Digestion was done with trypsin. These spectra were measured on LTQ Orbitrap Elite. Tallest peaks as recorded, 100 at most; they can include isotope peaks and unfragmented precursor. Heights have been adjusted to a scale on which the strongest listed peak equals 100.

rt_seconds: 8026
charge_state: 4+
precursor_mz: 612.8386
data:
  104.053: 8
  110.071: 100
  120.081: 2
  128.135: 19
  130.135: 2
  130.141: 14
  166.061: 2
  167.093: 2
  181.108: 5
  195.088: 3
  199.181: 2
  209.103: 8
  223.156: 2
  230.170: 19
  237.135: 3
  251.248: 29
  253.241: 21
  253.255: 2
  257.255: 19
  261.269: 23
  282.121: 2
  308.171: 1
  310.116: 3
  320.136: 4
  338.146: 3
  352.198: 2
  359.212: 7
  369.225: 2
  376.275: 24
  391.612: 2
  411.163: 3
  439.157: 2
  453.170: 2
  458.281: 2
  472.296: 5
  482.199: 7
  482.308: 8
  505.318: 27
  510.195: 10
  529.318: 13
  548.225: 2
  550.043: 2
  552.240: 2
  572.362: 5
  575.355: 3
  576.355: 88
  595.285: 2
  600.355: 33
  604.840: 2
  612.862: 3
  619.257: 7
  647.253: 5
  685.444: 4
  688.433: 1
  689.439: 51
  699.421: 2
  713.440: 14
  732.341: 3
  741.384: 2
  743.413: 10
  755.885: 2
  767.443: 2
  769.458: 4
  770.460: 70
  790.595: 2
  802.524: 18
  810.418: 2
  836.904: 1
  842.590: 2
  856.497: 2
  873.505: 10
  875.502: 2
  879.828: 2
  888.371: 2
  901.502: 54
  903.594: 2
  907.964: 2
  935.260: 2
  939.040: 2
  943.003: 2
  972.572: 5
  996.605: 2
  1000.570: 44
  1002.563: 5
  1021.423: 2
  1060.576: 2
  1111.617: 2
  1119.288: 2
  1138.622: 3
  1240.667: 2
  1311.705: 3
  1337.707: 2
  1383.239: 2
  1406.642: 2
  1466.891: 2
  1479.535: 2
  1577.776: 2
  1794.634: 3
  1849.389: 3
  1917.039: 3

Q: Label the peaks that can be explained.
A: 104.053 = immonium M | 110.071 = immonium H | 128.135 = tag reporter | 130.135 = tag reporter | 130.141 = tag reporter | 167.093 = int(GH-CO) | 181.108 = int(HA-CO) | 195.088 = int(GH) | 209.103 = int(HA) | 230.170 = cleaved tag | 237.135 = int(VH) | 308.171 = int(VHA) | 310.116 = int(N(deam)GH) | 320.136 = int(HAE-H2O) | 338.146 = int(HAE) | 359.212 = b(1) | 376.275 = y(1) | 439.157 = int(EN(deam)GH) | 453.170 = int(HAEN(deam)) | 472.296 = b(2) | 505.318 = y(2) | 529.318 = b(3) | 572.362 = a(4) | 576.355 = y(3) | 600.355 = b(4) | 604.840 = b(10)²⁺ | 685.444 = a(5) | 689.439 = y(4) | 713.440 = b(5) | 770.460 = b(6) | 802.524 = y(5) | 873.505 = a(7) | 901.502 = b(7) | 972.572 = a(8) | 996.605 = y(7) | 1000.570 = b(8) | 1240.667 = y(9) | 1311.705 = y(10) | 1337.707 = b(11)

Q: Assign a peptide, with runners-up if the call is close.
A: (tmt)-ELGALGMVHAEN(deam)GHLIAEK(tmt)
How sure: 0.98

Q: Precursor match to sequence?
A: That is an error of +0.2 ppm, since the calculated m/z is 612.8385.

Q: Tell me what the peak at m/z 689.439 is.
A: Peak m/z 689.439 -> y(4): the last 4 residues (IAEK), charge 1+.

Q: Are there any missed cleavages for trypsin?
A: No missed sites.

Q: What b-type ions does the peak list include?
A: b1, b2, b3, b4, b5, b6, b7, b8, b10 and b11.